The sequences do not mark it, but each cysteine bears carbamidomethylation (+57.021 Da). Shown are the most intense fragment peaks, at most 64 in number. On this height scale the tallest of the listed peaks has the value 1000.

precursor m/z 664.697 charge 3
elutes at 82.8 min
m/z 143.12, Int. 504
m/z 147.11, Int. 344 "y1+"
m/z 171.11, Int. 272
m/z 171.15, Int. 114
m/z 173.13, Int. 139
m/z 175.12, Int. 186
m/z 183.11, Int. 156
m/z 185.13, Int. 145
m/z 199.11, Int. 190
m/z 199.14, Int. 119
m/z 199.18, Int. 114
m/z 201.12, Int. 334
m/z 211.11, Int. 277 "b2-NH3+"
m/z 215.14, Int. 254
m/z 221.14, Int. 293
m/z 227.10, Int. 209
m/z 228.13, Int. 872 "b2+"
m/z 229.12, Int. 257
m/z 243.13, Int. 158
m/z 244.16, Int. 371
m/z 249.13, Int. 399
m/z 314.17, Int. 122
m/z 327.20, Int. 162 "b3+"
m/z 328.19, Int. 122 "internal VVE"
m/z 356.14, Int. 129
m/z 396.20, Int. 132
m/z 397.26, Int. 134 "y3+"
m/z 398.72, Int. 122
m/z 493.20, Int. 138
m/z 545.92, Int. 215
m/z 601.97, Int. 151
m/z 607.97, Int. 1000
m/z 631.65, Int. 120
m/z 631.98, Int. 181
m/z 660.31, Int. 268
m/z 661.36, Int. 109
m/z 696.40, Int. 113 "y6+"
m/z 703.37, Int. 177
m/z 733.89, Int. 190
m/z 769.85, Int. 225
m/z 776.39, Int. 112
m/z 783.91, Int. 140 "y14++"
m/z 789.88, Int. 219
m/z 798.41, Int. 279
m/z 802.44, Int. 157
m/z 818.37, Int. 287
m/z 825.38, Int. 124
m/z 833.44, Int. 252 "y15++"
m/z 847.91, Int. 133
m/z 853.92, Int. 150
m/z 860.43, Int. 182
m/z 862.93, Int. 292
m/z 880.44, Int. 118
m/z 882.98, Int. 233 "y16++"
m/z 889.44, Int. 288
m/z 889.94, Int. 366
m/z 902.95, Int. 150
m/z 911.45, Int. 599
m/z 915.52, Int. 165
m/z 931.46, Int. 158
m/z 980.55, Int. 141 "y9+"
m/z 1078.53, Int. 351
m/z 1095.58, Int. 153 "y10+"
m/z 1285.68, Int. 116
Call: VQVVEVDKDGNIDLAHLK
P(correct): 90%
Modified residues: none | Molecular formula: C87H146N24O29 | Cleavages seen: 8 of 17 | Source protein: Glycine cleavage system P protein (GLDC, A0A671UIU6) | Taxon: Sparus aurata | Neutral mass: 1991.069 Da | Order taken from the database: V1-Q2, E5-K8, G10-I12, D13-A15, H16-L17

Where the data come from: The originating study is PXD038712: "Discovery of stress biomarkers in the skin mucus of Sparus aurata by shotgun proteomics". Organism: Sparus aurata. Sample details: material: skin mucus; treatment: hypoxia. The proteins were cleaved with trypsin. Mass spectrometer: Q Exactive.